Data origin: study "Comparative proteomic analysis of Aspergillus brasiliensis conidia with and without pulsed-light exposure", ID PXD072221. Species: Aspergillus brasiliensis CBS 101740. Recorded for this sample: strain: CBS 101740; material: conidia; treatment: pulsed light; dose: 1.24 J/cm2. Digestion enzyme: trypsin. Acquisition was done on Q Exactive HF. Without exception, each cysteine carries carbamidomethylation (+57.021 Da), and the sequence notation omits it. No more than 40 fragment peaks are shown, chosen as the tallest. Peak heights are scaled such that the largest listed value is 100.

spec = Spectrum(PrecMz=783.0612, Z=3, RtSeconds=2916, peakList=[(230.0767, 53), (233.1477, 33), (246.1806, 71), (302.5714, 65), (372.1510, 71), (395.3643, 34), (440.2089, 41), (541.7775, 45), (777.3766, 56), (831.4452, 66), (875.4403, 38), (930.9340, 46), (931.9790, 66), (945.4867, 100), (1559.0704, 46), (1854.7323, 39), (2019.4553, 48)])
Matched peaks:
| m/z | ion |
|---|---|
| 230.08 | int ND |
| 246.18 | y2 |
| 372.15 | b4 |
| 541.78 | y10^2 |
| 777.38 | precursor-NH3^3 |
| 831.45 | y8 |
| 875.44 | y15^2 |
| 931.98 | y16^2 |
| 945.49 | y9 |
Ranking:
1. AANDLLNKDFYHNSAANLEVK (confidence 0.90)
Theoretical neutral mass: 2346.1604 Da
Precursor mass error: +0.6 ppm
Explained intensity: 62%
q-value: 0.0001
Species: Aspergillus brasiliensis
Observed mass: 2346.162 Da